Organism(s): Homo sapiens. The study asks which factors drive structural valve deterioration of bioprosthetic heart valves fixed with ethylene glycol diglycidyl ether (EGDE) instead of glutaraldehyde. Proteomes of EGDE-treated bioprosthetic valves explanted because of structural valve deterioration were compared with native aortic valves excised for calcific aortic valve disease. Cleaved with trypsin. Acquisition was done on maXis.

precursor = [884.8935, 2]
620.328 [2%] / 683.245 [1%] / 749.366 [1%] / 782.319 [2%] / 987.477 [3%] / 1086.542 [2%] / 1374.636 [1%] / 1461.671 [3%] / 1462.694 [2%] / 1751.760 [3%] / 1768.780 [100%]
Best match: (cam)-SYSC(cam)QVTHEGSTVEK
Certainty: low
Observed mass: 1767.772 Da
Annotation:
- y6, 620.328
- y7, 749.366
- y9, 987.477
- y10, 1086.542
- y12, 1374.636
- y13, 1461.671
- b5, 683.245
- b6, 782.319
- precursor, 1768.780